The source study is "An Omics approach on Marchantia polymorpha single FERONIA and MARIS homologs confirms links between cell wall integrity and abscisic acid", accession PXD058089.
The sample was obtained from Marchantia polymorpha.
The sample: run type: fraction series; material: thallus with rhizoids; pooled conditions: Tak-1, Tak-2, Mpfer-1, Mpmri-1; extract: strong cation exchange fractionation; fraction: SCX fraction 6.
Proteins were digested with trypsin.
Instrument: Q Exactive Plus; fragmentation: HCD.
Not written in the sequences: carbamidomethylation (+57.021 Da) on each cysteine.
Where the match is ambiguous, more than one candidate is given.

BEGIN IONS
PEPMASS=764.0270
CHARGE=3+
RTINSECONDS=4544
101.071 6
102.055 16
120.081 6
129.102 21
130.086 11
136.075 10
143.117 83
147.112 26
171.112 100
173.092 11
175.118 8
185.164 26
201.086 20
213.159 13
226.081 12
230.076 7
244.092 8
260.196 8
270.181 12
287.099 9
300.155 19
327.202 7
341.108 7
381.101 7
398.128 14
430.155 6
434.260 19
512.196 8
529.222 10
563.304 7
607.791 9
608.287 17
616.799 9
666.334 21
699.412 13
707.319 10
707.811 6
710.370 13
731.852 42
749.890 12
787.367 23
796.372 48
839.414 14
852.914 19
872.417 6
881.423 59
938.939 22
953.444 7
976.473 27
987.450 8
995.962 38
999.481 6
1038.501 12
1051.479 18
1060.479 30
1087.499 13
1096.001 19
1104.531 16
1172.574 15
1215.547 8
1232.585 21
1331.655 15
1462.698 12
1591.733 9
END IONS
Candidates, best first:
1. VAENDGLEMVQQHEFESSIK (confidence 0.99)
Formula: C97H152N26O36S; Theoretical neutral mass: 2289.0583 Da; Bonds covered: 18 of 19; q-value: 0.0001; Neutral mass: 2289.059 Da
Fragment matches: y1 (147.112), y2 (260.196), y4 (434.260), y5 (563.304), y6 (710.370), y7 (839.414), y8 (976.473), y9 (1104.531), y10 (1232.585), y10^2 (616.799), y11 (1331.655), y11^2 (666.334), y12 (1462.698), y12^2 (731.852), y13 (1591.733), y13^2 (796.372), y14^2 (852.914), y15^2 (881.423), y16^2 (938.939), y17^2 (995.962), y18^2 (1060.479), y18^3 (707.319), y19^2 (1096.001), b2 (171.112), b3 (300.155), b5 (529.222), y1-18 (129.102), y1-17 (130.086), y9-17 (1087.499), y10-17 (1215.547), y10-18^2 (607.791), y10-17^2 (608.287), y13-18^2 (787.367), y15-18^2 (872.417), y17-17^2 (987.450), y18-18^2 (1051.479), b5-17 (512.196), a2 (143.117), internal AE-28 (173.092), internal AE (201.086), internal EN-18 (226.081), internal ND (230.076), internal EN (244.092), internal NDG (287.099), internal AEND (430.155), imm Q (101.071), imm E (102.055), imm F (120.081)